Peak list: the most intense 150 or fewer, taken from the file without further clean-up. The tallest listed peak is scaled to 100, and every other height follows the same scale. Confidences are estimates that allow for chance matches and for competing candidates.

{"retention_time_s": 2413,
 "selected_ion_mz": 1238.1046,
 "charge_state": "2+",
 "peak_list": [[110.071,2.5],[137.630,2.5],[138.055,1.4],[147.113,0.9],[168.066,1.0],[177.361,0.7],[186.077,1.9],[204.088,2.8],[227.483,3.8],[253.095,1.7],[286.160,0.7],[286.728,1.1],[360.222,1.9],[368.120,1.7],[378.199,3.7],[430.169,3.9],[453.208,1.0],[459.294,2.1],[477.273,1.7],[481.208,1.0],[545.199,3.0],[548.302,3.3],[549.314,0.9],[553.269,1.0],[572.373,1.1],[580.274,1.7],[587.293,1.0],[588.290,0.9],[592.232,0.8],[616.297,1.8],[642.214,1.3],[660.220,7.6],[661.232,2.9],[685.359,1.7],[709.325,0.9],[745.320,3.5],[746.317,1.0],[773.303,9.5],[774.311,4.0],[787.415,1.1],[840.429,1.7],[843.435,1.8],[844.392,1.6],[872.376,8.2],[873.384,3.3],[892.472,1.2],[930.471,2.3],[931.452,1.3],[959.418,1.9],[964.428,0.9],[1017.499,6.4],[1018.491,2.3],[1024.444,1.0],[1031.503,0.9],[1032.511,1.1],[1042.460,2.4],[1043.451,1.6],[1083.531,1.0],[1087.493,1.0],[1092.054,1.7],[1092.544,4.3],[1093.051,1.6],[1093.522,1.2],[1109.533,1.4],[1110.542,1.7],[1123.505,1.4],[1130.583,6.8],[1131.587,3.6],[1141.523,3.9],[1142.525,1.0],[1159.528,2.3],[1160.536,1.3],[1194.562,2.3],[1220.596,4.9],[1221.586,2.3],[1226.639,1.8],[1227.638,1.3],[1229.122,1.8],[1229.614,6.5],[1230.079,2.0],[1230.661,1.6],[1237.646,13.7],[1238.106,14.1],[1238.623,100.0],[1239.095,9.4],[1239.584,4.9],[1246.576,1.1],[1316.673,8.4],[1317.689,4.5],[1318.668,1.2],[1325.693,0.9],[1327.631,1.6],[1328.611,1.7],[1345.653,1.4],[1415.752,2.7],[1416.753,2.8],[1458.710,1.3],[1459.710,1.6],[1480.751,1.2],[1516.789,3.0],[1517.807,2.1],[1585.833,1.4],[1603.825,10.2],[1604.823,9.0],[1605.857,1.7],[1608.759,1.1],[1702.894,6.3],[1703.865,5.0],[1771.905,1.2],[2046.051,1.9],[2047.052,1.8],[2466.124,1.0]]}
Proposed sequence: YEHDDIVSTVSVLSSGTHAVSGSK (99%)
PTMs: none | Theoretical neutral mass: 2474.1925 Da | Precursor mass error: +0.9 ppm | Backbone bonds with an ion: 19 of 23 | From protein: Methylosome protein WDR77 (WDR77, Q5E9I7) | Species: Bos taurus | Precursor neutral mass: 2474.195 Da | Residues the ladder does not order: Y1-E2, G16-T17, S21-S23
Peak assignments:
H immonium: 110.07
y1: 147.11
internal HD: 253.10
internal HDD: 368.12
y4: 378.20
b3: 430.17
y5: 477.27
internal HDDI: 481.21
b4: 545.20
y6: 548.30
b5-H2O: 642.21
b5: 660.22
y7: 685.36
a6: 745.32
a6 isotope: 746.32
b6: 773.30
b6 isotope: 774.31
y9: 843.44
b7: 872.38
b7 isotope: 873.38
y10: 930.47
b8: 959.42
y11: 1017.50
b9-H2O: 1042.46
y22-NH3++: 1083.53
y22++: 1092.05
y12: 1130.58
y12 isotope: 1131.59
b10-H2O: 1141.52
b10-H2O isotope: 1142.53
b10: 1159.53
b10 isotope: 1160.54
precursor-H2O++: 1229.12
precursor-NH3++: 1229.61
precursor++: 1238.11
b11: 1246.58
y14: 1316.67
b12-H2O: 1327.63
b12: 1345.65
y15: 1415.75
y15 isotope: 1416.75
b13: 1458.71
b13 isotope: 1459.71
y16: 1516.79
y17-H2O: 1585.83
y17: 1603.83
y17 isotope: 1604.82
y18: 1702.89
y21: 2046.05
y21 isotope: 2047.05

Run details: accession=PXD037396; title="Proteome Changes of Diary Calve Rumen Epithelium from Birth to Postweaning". Species sampled: Bos taurus. The sample: strain: Holstein; material: rumen epithelium. Cleavage enzyme: trypsin. The measurements used Q Exactive HF as the mass spectrometer and HCD for fragmentation.